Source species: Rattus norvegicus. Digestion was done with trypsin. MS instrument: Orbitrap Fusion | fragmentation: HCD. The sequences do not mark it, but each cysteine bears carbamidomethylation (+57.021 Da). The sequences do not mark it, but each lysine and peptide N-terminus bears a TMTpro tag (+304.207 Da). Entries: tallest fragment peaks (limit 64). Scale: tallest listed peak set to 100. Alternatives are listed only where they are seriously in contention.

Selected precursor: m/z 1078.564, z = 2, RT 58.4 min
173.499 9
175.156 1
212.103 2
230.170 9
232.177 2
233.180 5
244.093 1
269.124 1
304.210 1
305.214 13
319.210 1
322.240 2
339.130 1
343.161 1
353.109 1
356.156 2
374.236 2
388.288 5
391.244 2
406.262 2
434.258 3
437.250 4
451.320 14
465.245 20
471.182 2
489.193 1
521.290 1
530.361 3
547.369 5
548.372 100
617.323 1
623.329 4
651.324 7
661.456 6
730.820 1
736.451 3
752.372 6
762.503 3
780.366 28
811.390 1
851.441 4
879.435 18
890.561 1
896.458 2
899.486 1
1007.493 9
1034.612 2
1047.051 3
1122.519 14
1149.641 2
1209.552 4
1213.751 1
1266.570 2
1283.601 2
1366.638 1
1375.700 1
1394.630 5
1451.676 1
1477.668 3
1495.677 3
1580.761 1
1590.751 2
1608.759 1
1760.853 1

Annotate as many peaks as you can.
* 451.32 = y1+
* 548.37 = y2+
* 661.46 = y3+
* 762.50 = y4+
* 890.56 = y5+
* 1034.61 = y7+
* 1149.64 = y8+
* 465.25 = b1+
* 651.32 = b2+
* 780.37 = b3+
* 879.44 = b4+
* 1007.49 = b5+
* 1122.52 = b6+
* 1209.55 = b7+
* 1266.57 = b8+
* 1394.63 = b9+
* 1495.68 = b10+
* 1608.76 = b11+
* 530.36 = y2-H2O+
* 1477.67 = b10-H2O+
* 1590.75 = b11-H2O+
* 437.25 = a1+
* 623.33 = a2+
* 752.37 = a3+
* 851.44 = a4+
* 1366.64 = a9+
* 1580.76 = a11+
* 244.09 = int(QD)
* 343.16 = int(VQD)
* 305.21 = tag ion

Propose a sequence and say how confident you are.
- CWEVQDSGQTIPK, probability 99%

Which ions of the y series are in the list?
y1, y2, y3, y4, y5, y7 and y8.

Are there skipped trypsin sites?
None present.

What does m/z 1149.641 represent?
The annotation at m/z 1149.641 is y8+, which stands for the last 8 residues (DSGQTIPK), charge 1+.

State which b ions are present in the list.
b1, b2, b3, b4, b5, b6, b7, b8, b9, b10 and b11.